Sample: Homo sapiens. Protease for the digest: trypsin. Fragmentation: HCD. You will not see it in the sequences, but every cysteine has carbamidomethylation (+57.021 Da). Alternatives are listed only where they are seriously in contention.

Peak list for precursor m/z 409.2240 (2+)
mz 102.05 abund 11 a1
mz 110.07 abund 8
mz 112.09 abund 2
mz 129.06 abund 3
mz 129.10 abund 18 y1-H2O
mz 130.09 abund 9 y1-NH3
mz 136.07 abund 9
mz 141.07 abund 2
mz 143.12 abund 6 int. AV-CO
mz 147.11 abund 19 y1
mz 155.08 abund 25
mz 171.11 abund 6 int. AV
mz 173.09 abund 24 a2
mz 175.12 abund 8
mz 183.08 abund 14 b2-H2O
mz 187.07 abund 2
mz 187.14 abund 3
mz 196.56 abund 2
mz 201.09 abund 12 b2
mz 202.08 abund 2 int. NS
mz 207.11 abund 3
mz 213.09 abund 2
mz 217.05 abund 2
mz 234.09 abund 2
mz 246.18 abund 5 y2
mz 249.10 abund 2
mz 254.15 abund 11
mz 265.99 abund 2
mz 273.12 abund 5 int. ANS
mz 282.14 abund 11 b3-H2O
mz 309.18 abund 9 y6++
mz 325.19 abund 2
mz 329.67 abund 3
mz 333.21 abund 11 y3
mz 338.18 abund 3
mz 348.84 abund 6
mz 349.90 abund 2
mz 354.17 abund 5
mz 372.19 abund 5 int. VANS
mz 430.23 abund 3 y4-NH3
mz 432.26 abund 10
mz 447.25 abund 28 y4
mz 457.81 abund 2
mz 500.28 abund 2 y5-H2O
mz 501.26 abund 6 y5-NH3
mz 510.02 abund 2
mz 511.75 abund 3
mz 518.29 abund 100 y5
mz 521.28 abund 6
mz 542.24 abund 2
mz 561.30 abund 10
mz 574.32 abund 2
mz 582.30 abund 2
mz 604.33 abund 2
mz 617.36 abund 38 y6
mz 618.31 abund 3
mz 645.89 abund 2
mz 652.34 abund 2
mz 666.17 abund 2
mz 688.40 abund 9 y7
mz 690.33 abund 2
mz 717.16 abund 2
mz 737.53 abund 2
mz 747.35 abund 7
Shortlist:
#1 EAVANSVK (almost certain)
Formula: C34H60N10O13
Share of listed intensity explained: 67%
Protein match: 1-phosphatidylinositol 4,5-bisphosphate phosphodiesterase beta-4 (PLCB4, Q15147)
Location: 529-536
Organism: Homo sapiens
Order not fixed by the main ion series: none